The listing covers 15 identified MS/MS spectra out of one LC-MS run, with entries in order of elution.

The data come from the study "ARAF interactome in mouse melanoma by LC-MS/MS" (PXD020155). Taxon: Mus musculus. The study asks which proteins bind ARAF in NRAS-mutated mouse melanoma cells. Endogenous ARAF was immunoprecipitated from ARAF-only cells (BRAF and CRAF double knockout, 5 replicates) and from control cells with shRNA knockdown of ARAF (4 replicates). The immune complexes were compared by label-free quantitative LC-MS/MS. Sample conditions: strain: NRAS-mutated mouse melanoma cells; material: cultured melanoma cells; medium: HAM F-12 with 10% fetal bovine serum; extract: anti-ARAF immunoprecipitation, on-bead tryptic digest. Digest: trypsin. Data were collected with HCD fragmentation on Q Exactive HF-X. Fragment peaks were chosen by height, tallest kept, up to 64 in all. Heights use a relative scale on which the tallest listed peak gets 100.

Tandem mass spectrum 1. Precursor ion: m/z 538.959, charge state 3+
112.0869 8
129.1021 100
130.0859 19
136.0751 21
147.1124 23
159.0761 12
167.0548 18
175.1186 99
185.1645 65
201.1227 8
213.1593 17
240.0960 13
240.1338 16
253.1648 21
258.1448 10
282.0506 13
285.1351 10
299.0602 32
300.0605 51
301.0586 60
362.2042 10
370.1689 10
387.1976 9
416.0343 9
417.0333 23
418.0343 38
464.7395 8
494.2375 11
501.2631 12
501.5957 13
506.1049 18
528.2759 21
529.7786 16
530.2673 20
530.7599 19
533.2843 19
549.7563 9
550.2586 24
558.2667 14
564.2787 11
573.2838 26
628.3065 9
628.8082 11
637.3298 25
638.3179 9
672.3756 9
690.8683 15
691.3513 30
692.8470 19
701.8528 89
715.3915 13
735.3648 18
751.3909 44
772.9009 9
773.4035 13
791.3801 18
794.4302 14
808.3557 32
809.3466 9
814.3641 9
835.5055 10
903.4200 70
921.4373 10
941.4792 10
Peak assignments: 129.1021 is y_1-H2O, 701.8528 is y_11++, 185.1645 is a_2, 751.3909 is y_12++, 573.2838 is y_9++, 637.3298 is y_10++, 147.1124 is y_1, 130.0859 is y_1-NH3, 533.2843 is p-NH3+++, 692.8470 is y_11-H2O++, 213.1593 is b_2, 501.5957 is y_12+++ isotope, 501.2631 is y_12+++, 564.2787 is y_9-H2O++, 258.1448 is y_2-NH3, 362.2042 is y_3, 112.0869 is Imm-R-NH3
Candidate: IVEKHFRDVESQK (99%)
Modified residues: none
Monoisotopic mass: 1613.8526 Da
Bonds covered: 6 of 12
Measured neutral mass: 1613.855 Da

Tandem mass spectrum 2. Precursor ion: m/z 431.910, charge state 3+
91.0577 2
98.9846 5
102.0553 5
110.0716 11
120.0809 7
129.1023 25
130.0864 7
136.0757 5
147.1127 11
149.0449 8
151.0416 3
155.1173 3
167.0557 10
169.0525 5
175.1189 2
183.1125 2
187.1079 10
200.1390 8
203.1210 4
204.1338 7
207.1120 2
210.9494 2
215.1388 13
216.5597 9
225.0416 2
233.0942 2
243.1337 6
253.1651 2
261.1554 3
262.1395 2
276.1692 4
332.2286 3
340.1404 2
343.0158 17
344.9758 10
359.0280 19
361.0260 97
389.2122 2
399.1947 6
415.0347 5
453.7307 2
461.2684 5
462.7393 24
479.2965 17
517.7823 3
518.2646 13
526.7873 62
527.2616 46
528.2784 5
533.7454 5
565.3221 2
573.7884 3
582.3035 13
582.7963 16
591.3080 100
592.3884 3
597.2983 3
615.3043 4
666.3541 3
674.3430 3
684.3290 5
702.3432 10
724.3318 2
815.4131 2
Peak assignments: 129.1023 is y_1-H2O, 479.2965 is y_4, 582.3035 is y_10-NH3++, 147.1127 is y_1, 187.1079 is y_2-NH3, 702.3432 is b_6, 130.0864 is y_1-NH3, 204.1338 is y_2, 120.0809 is Imm-F, 528.2784 is b_4, 102.0553 is Imm-E, 684.3290 is b_6-H2O, 615.3043 is b_5, 332.2286 is y_3, 597.2983 is b_5-H2O, 674.3430 is a_6, 592.3884 is y_5, 253.1651 is b_2-NH3, 815.4131 is b_7
Candidate: LREESSIFKGK (99%)
Modified residues: none
Monoisotopic mass: 1292.7089 Da
Bonds covered: 7 of 10
Measured neutral mass: 1292.708 Da

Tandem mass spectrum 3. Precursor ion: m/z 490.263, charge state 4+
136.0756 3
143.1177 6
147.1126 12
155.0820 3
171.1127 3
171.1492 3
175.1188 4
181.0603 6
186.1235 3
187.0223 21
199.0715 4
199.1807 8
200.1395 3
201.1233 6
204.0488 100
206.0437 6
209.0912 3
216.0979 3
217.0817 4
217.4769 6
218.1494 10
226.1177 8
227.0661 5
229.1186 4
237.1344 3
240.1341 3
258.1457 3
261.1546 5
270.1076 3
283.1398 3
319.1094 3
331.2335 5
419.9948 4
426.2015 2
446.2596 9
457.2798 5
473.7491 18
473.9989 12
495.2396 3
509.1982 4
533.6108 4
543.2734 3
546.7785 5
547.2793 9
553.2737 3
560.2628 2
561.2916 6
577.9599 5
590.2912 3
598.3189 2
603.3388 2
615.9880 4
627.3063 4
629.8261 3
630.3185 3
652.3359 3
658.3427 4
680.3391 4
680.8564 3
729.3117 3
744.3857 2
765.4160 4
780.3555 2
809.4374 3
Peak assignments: 147.1126 is y_1, 199.1807 is a_2, 457.2798 is y_4, 577.9599 is y_15+++, 261.1546 is y_2, 533.6108 is b_14+++, 495.2396 is y_8++, 629.8261 is y_11++, 543.2734 is y_9-NH3++
Candidate: IIDEKTGVIEHEHPVNK (90%)
Modified residues: none
Monoisotopic mass: 1957.0269 Da
Bonds covered: 7 of 16
Measured neutral mass: 1957.023 Da

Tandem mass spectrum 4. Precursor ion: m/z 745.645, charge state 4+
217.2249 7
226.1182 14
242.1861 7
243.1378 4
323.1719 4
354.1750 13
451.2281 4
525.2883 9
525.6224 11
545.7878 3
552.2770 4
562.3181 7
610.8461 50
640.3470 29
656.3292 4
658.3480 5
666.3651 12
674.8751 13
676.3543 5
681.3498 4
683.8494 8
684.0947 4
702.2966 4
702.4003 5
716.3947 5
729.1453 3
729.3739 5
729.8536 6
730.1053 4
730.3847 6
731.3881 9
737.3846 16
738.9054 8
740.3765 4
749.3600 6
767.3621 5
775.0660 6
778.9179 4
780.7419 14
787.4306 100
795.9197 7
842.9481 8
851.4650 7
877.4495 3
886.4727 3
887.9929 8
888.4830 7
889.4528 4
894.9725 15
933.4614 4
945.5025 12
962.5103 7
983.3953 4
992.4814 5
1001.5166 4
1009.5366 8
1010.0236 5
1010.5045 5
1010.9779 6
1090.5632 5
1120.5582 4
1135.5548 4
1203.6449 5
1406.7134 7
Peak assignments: 787.4306 is y_14++, 610.8461 is y_11++, 640.3470 is b_5, 894.9725 is y_16++, 226.1182 is internal PQ, 780.7419 is y_21+++, 354.1750 is internal PQQ, 674.8751 is y_12++, 666.3651 is y_12-NH3++, 945.5025 is y_17++, 525.6224 is y_14+++ isotope, 525.2883 is y_14+++, 842.9481 is y_15-NH3++, 1009.5366 is y_18++, 738.9054 is y_13++, 851.4650 is y_15++, 962.5103 is b_8, 242.1861 is internal LK, 1406.7134 is b_12, 562.3181 is y_10++, 730.3847 is y_13-NH3++, 1203.6449 is y_11-NH3, 1090.5632 is b_9, 323.1719 is internal PQP, 778.9179 is y_14-NH3++, 552.2770 is internal PPQQT, 451.2281 is internal QPPQ, 545.7878 is b_9++, 886.4727 is y_16-NH3++
Candidate: (ac)-MLKPQPPQQTSQPQQPPPTQQAVARR (90%)
Modified residues: acetylation on the N-terminus
Monoisotopic mass: 2978.5509 Da
Bonds covered: 10 of 25
Measured neutral mass: 2978.551 Da

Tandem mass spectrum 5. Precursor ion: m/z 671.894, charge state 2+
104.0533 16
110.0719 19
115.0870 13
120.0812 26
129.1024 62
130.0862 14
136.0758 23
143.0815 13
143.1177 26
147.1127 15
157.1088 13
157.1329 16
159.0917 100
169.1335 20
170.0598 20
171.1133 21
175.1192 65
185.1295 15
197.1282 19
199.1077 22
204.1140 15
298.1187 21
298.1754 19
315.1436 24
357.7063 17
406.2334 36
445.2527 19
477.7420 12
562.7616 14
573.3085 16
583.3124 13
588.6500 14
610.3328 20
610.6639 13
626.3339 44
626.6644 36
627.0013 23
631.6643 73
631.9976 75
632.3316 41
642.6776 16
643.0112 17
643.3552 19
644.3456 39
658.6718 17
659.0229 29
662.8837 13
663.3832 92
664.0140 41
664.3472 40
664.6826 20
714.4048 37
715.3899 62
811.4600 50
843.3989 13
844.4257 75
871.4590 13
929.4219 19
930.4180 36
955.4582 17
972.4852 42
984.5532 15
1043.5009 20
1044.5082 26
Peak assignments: 663.3832 is p-NH3++, 175.1192 is y_1, 984.5532 is b_9, 871.4590 is b_8, 157.1088 is y_1-H2O, 662.8837 is p-H2O++
Candidate: RIALTDNSLIAR (90%)
Modified residues: none
Monoisotopic mass: 1341.7728 Da
Bonds covered: 3 of 11
Measured neutral mass: 1341.773 Da

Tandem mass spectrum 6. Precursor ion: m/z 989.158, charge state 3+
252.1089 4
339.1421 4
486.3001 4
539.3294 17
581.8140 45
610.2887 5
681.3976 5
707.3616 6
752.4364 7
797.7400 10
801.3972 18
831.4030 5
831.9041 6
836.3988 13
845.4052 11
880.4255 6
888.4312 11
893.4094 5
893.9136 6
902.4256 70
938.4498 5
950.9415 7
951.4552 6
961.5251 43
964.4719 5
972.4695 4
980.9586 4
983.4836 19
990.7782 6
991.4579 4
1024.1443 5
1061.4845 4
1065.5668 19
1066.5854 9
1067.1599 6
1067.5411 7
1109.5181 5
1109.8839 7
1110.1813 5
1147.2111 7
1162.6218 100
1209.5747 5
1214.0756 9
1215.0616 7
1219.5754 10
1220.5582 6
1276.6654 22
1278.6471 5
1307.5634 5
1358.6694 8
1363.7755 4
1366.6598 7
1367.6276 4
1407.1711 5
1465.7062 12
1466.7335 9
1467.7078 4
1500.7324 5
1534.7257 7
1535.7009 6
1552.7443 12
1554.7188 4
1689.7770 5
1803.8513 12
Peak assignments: 1162.6218 is y_12, 902.4256 is b_18++, 581.8140 is y_12++, 1276.6654 is y_13, 1065.5668 is y_11, 983.4836 is p-NH3+++, 539.3294 is y_5, 836.3988 is b_17-H2O++, 1803.8513 is b_18, 1552.7443 is b_16, 1465.7062 is b_15, 845.4052 is b_17++, 1219.5754 is b_13, 1214.0756 is b_25++, 950.9415 is b_19++, 1366.6598 is b_14, 752.4364 is y_8, 1534.7257 is b_16-H2O, 893.9136 is b_18-NH3++, 1535.7009 is b_16-NH3, 707.3616 is y_14++, 1689.7770 is b_17, 681.3976 is y_7, 1500.7324 is y_15, 610.2887 is b_13++, 893.4094 is b_18-H2O++, 339.1421 is internal SHN, 252.1089 is internal HN
Candidate: VSAGRGSMSSGLEFVSHNPPSEAAAPPVAR (90%)
Modified residues: none
Monoisotopic mass: 2964.4512 Da
Bonds covered: 10 of 29
Measured neutral mass: 2964.452 Da

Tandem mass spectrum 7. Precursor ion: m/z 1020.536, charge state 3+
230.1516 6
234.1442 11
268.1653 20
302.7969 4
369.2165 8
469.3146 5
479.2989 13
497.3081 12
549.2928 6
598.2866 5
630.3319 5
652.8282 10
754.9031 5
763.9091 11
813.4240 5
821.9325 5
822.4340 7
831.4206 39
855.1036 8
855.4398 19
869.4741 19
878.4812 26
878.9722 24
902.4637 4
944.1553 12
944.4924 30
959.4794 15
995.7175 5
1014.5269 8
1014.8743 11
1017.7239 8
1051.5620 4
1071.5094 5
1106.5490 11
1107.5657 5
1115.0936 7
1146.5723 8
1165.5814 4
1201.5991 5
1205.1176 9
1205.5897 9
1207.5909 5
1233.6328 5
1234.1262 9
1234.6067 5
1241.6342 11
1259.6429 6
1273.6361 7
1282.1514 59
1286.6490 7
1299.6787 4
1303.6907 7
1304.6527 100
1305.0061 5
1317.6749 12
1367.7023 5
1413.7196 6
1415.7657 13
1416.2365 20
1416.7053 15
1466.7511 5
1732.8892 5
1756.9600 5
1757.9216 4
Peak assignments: 1304.6527 is y_13, 1282.1514 is y_25++, 831.4206 is y_8, 944.4924 is y_28+++ isotope, 878.4812 is b_17++, 878.9722 is y_17++, 268.1653 is internal PVA, 869.4741 is b_17-H2O++, 959.4794 is y_10, 479.2989 is b_5-H2O, 944.1553 is y_28+++, 497.3081 is b_5, 1317.6749 is y_26++, 1106.5490 is y_11, 234.1442 is y_2, 1014.8743 is p-NH3+++, 652.8282 is y_13++, 1234.1262 is y_24++ isotope, 1205.1176 is y_23++, 369.2165 is internal TPVA, 1014.5269 is p-H2O+++, 1286.6490 is b_13-NH3, 1273.6361 is y_25-NH3++, 822.4340 is b_16++ isotope, 1303.6907 is b_13, 1115.0936 is b_22++, 549.2928 is y_5, 1413.7196 is b_28++, 230.1516 is b_2, 813.4240 is y_8-H2O, 1207.5909 is y_12, 598.2866 is internal PGQSLD, 821.9325 is b_16++, 469.3146 is a_5, 1233.6328 is y_24++, 1299.6787 is b_26++, 902.4637 is y_9, 1051.5620 is b_11-H2O
Candidate: KTPVAPGPPSHFSPNKLPTFGAPGQSLDSK (99%)
Modified residues: none
Monoisotopic mass: 3058.5876 Da
Bonds covered: 16 of 29
Measured neutral mass: 3058.586 Da

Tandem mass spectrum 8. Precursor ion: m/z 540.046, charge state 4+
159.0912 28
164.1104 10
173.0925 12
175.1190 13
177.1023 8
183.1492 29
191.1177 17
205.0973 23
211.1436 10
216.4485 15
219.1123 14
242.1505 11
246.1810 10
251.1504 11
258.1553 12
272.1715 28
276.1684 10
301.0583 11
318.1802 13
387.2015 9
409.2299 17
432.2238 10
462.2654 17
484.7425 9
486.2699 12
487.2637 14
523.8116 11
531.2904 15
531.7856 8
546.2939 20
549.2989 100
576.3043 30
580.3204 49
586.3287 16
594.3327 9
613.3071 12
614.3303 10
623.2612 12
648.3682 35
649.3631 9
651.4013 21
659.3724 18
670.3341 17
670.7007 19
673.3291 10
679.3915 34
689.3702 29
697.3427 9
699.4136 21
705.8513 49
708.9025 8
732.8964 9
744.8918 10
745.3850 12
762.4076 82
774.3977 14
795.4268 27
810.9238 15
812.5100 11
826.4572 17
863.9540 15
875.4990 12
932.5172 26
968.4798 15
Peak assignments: 576.3043 is y_15+++, 795.4268 is y_14++, 670.7007 is y_18+++, 191.1177 is a_2, 863.9540 is y_15++, 219.1123 is b_2, 318.1802 is b_3, 246.1810 is y_2, 732.8964 is b_14++, 531.7856 is y_9-NH3++
Candidate: FAVLHGEAPRISVSFYHVK (90%)
Modified residues: none
Monoisotopic mass: 2156.1531 Da
Bonds covered: 7 of 18
Measured neutral mass: 2156.155 Da

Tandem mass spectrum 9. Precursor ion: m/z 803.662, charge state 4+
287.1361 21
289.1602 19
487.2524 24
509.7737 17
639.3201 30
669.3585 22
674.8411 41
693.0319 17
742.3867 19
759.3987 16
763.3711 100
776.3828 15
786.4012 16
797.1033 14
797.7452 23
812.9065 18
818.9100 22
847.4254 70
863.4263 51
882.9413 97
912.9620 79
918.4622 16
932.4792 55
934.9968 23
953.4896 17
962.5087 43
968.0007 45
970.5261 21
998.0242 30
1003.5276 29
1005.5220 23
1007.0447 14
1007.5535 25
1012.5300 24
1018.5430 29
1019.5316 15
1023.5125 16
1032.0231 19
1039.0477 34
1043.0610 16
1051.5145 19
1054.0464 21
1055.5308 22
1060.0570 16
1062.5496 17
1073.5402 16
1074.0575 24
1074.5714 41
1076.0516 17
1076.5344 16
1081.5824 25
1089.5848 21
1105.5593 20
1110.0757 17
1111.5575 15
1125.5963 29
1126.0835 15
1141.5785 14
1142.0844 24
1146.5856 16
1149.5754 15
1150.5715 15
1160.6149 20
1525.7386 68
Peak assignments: 882.9413 is y_17++, 847.4254 is y_16++, 932.4792 is y_18++, 968.0007 is y_19++, 674.8411 is b_12++, 639.3201 is b_11++, 1018.5430 is b_9, 818.9100 is y_15++, 1055.5308 is b_20-H2O++, 742.3867 is y_6, 1032.0231 is y_20++, 289.1602 is y_2, 509.7737 is b_9++, 1023.5125 is y_20-NH3++, 786.4012 is y_22+++, 1150.5715 is b_10 isotope, 1149.5754 is b_10
Candidate: IHIHLGSPYMQAVAGPMRPASPSAPLQDNR (90%)
Modified residues: none
Monoisotopic mass: 3210.6179 Da
Bonds covered: 10 of 29
Measured neutral mass: 3210.619 Da

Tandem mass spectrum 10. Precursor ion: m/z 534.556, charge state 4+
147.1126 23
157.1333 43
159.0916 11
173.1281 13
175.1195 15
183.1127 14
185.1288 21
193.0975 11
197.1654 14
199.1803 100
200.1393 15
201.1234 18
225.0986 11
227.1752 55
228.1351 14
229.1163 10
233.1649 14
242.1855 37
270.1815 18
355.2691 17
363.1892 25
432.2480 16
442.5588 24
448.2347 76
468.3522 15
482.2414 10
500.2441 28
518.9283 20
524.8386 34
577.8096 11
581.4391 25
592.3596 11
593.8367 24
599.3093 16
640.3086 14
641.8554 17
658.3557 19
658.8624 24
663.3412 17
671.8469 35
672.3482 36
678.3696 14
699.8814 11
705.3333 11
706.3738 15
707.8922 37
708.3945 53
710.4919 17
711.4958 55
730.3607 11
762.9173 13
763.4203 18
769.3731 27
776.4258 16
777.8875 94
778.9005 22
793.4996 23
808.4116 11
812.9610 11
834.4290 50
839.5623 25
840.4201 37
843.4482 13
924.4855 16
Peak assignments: 199.1803 is a_2, 777.8875 is y_13++, 448.2347 is y_11+++, 227.1752 is b_2, 834.4290 is y_14++, 672.3482 is y_11++ isotope, 671.8469 is y_11++, 500.2441 is y_4, 769.3731 is y_13-NH3++, 363.1892 is y_3, 581.4391 is b_5, 147.1126 is y_1, 518.9283 is y_13+++, 355.2691 is internal LLK, 663.3412 is y_11-NH3++, 468.3522 is b_4
Candidate: LLLKLPDLRTLNNMHSEK (90%)
Modified residues: none
Monoisotopic mass: 2134.1932 Da
Bonds covered: 7 of 17
Measured neutral mass: 2134.195 Da

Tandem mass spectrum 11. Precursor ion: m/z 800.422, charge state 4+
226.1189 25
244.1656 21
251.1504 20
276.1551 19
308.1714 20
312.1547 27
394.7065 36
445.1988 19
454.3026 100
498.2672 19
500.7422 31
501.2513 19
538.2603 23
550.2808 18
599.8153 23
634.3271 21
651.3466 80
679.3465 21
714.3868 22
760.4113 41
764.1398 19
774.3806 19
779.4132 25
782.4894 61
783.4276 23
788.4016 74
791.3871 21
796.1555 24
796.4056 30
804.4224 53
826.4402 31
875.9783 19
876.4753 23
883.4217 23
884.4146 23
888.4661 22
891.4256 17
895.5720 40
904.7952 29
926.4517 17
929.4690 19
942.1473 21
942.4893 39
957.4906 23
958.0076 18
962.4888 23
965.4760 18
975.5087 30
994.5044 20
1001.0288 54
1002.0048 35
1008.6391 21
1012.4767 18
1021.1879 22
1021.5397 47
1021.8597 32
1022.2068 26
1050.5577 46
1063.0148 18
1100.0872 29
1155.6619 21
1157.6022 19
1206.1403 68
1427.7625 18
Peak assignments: 651.3466 is b_6, 788.4016 is b_7, 1206.1403 is y_21++, 1001.0288 is y_17++, 804.4224 is y_21+++, 1050.5577 is y_18++, 760.4113 is a_7, 942.4893 is b_25+++ isotope, 394.7065 is b_7++, 500.7422 is b_9++, 826.4402 is y_14++, 796.4056 is p-NH3++++ isotope, 1100.0872 is y_19++, 312.1547 is internal PDV, 796.1555 is p-NH3++++, 538.2603 is b_5, 876.4753 is y_15++ isotope, 599.8153 is b_11++, 1021.1879 is y_27+++, 634.3271 is b_12-H2O++, 942.1473 is b_25+++, 308.1714 is b_3, 276.1551 is y_2, 875.9783 is y_15++, 1157.6022 is y_20++, 550.2808 is b_10++
Candidate: HGITELHPDVVSYVSHATQQRLQNLVEK (90%)
Modified residues: none
Monoisotopic mass: 3197.6582 Da
Bonds covered: 13 of 27
Measured neutral mass: 3197.659 Da

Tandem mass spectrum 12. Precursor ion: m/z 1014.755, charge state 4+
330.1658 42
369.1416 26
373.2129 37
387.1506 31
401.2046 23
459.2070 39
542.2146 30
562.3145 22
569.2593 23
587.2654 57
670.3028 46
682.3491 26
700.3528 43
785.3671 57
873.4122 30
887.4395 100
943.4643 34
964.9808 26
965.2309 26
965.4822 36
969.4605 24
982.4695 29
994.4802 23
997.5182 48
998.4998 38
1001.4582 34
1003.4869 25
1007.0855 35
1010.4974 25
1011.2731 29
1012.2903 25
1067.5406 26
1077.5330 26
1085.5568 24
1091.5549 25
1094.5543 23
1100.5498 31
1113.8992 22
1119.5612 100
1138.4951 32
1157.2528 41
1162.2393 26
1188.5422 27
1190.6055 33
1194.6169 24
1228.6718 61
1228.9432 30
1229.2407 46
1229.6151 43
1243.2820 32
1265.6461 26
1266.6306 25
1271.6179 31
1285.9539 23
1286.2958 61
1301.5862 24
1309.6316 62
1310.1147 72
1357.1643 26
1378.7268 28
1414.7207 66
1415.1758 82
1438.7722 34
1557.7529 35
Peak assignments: 1119.5612 is y_30+++, 1309.6316 is y_23++, 1228.6718 is b_22++, 1286.2958 is y_34+++ isotope, 587.2654 is b_5, 785.3671 is y_7, 670.3028 is y_6-H2O, 700.3528 is b_6, 330.1658 is b_3, 1157.2528 is y_31+++, 459.2070 is b_4, 373.2129 is y_3, 943.4643 is y_25+++, 1001.4582 is y_9, 1438.7722 is b_13, 1138.4951 is y_10, 387.1506 is internal EEQ, 1100.5498 is b_10, 1271.6179 is b_34+++, 873.4122 is y_23+++, 369.1416 is internal EEQ-H2O, 682.3491 is b_6-H2O, 1357.1643 is y_24-H2O++, 1010.4974 is p-NH3++++, 969.4605 is b_9-H2O, 1301.5862 is y_11, 569.2593 is b_5-H2O, 401.2046 is internal LGTE, 1285.9539 is y_34+++
Candidate: SIEEQLGTEIKPIPSNIDKSLYVAEYHSEPAEDEKP (90%)
Modified residues: none
Monoisotopic mass: 4054.9899 Da
Bonds covered: 15 of 35
Measured neutral mass: 4054.991 Da

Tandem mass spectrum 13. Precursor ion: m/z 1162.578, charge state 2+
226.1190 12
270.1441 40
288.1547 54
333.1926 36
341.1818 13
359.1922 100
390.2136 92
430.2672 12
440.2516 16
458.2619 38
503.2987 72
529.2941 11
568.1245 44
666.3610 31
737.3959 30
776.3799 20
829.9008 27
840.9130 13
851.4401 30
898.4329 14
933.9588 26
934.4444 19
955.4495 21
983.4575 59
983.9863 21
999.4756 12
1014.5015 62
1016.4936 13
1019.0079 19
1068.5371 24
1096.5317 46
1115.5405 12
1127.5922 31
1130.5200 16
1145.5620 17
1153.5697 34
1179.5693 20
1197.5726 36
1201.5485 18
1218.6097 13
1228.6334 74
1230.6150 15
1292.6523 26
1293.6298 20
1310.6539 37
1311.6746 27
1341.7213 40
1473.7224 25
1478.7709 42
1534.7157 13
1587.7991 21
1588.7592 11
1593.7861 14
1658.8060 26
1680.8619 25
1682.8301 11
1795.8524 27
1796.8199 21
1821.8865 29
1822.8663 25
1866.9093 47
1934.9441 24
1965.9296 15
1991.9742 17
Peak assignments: 359.1922 is b_4, 390.2136 is y_3, 1228.6334 is y_10, 503.2987 is y_4, 1014.5015 is y_8, 983.4575 is b_10, 288.1547 is b_3, 1866.9093 is y_16, 1096.5317 is b_11, 1478.7709 is y_12, 270.1441 is b_3-H2O, 1341.7213 is y_11, 458.2619 is b_5, 1310.6539 is b_13, 1197.5726 is b_12, 333.1926 is y_2, 1153.5697 is p-H2O++, 666.3610 is y_5, 1127.5922 is y_9, 851.4401 is y_7, 737.3959 is y_6, 1821.8865 is b_17, 1795.8524 is y_15, 829.9008 is b_16++, 1292.6523 is b_13-H2O, 1658.8060 is b_16, 933.9588 is y_16++, 1680.8619 is y_14, 1473.7224 is b_14, 1934.9441 is b_18, 1068.5371 is a_11, 955.4495 is a_10, 1179.5693 is b_12-H2O, 1019.0079 is y_18++, 1991.9742 is b_19, 440.2516 is b_5-H2O, 1593.7861 is y_13, 898.4329 is y_15++, 840.9130 is y_14++, 341.1818 is b_4-H2O, 430.2672 is a_5, 529.2941 is b_6
Candidate: SSLAVADSDHLTIYNAYLGWK (99%)
Modified residues: none
Monoisotopic mass: 2323.1485 Da
Bonds covered: 17 of 20
Measured neutral mass: 2323.141 Da

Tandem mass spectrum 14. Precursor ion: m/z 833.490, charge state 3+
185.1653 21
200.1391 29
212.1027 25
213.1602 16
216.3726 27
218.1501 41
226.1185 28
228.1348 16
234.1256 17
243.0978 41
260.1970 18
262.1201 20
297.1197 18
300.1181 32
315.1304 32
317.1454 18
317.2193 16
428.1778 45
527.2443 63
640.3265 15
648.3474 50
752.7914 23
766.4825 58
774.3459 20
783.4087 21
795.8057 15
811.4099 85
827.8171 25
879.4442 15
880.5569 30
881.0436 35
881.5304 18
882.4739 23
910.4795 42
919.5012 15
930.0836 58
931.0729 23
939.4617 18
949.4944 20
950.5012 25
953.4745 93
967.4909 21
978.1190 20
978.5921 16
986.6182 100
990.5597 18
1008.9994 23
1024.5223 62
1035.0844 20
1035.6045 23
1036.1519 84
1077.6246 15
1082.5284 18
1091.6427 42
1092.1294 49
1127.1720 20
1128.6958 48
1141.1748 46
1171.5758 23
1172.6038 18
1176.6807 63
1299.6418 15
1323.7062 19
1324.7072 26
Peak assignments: 986.6182 is y_19++, 1036.1519 is y_20++, 1176.6807 is b_23++, 527.2443 is b_5, 1024.5223 is b_10, 766.4825 is y_15++, 930.0836 is y_18++, 1128.6958 is y_22++, 1141.1748 is b_22++, 428.1778 is b_4, 1091.6427 is b_21++, 243.0978 is b_2, 218.1501 is y_2, 300.1181 is b_3, 315.1304 is internal EGQ, 200.1391 is y_2-H2O, 950.5012 is b_9-NH3, 827.8171 is p-NH3+++, 752.7914 is y_22+++, 185.1653 is internal VL-CO, 967.4909 is b_9, 949.4944 is b_9-H2O, 1035.0844 is b_20++, 297.1197 is internal EGQ-H2O, 990.5597 is b_19-H2O++, 228.1348 is internal QV, 317.2193 is y_3, 213.1602 is internal VL, 795.8057 is y_23+++, 640.3265 is b_6
Candidate: (ac)-AEGQVLVLDGRGHLLGRLAAIVAK (90%)
Modified residues: acetylation on the N-terminus
Monoisotopic mass: 2497.4493 Da
Bonds covered: 12 of 23
Measured neutral mass: 2497.448 Da

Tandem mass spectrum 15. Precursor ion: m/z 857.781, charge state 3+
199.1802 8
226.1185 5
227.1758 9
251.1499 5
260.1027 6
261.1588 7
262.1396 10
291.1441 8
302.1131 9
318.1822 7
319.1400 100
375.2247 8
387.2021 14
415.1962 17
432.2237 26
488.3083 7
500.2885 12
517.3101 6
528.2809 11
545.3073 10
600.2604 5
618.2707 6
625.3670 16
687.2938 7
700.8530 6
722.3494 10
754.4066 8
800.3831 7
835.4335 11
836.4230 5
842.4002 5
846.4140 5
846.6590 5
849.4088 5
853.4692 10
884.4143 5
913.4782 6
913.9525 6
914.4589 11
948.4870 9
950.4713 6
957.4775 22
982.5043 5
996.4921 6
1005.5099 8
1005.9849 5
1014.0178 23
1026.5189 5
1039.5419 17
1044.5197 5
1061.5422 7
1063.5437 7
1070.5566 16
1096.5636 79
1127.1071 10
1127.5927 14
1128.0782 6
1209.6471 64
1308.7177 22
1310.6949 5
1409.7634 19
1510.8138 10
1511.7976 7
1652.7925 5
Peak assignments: 319.1400 is b_3, 1096.5636 is y_10, 1209.6471 is y_11, 432.2237 is b_4, 1014.0178 is y_19++, 1308.7177 is y_12, 957.4775 is y_18++, 1409.7634 is y_13, 1039.5419 is y_9, 415.1962 is b_4-NH3, 1070.5566 is y_20++, 625.3670 is y_5, 528.2809 is b_5-NH3, 914.4589 is y_17++ isotope, 262.1396 is y_2, 545.3073 is b_5, 1127.1071 is y_21++, 853.4692 is y_7, 1510.8138 is y_14, 302.1131 is b_3-NH3, 227.1758 is internal LL, 291.1441 is a_3, 1005.5099 is y_19-NH3++, 375.2247 is y_3, 754.4066 is y_6, 199.1802 is internal LL-CO, 318.1822 is internal GFL, 488.3083 is y_4, 261.1588 is internal FL, 913.9525 is y_17++, 517.3101 is a_5, 251.1499 is internal HL
Candidate: NGFLLLSDSNTTVLGGEVEHLIDK (99%)
Modified residues: none
Monoisotopic mass: 2570.3228 Da
Bonds covered: 17 of 23
Measured neutral mass: 2570.321 Da